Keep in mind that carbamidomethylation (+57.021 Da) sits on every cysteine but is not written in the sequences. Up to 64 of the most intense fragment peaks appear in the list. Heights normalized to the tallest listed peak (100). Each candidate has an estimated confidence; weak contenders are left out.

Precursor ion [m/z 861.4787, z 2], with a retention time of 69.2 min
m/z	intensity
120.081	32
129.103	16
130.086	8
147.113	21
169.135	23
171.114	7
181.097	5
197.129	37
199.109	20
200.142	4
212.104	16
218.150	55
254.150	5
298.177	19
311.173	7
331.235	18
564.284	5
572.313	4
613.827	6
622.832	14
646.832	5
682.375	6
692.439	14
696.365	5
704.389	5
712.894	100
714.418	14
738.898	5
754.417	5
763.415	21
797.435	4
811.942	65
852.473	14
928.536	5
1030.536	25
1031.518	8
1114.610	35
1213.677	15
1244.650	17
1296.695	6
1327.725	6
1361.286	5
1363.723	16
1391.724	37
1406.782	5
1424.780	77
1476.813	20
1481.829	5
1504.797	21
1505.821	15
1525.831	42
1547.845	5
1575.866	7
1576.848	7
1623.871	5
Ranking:
1) VPTPNVSVVDLTFIAK and a sodium ion in place of a proton (+21.982 Da), position not fixed by the fragments [good, 90%]
Protein: Glyceraldehyde-3-phosphate dehydrogenase (gap, Q57BF2)
Residues: 235-250
Protein's organism: Brucella abortus
Precursor neutral mass: 1720.943 Da
What each peak is: 147.113 (y1), 218.150 (y2), 331.235 (y3), 692.439 (y6), 1114.610 (y10), 1213.677 (y11), 1327.725 (y12), 1424.780 (y13), 712.894 (y13^2+), 1525.831 (y14), 763.415 (y14^2+), 811.942 (y15^2+), 197.129 (b2), 298.177 (b3), 1244.650 (b12), 1391.724 (b13), 1504.797 (b14), 129.103 (y1-18), 130.086 (y1-17), 200.142 (y2-18), 1406.782 (y13-18), 704.389 (y13-17^2+), 754.417 (y14-18^2+), 169.135 (a2), 1363.723 (a13), 1476.813 (a14), 852.473 (precursor-18^2+), 171.114 (int(PT-28)), 181.097 (int(PT-18)), 199.109 (int(PT)), 212.104 (int(PN)), 311.173 (int(PNV)), 120.081 (imm(F))

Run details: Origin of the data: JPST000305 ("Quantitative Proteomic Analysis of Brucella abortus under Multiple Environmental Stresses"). This sample is of Brucella abortus origin. Sample details: strain: 104-M; material: cells. The proteins were cleaved with trypsin. The mass spectrometer used for acquisition was Q Exactive.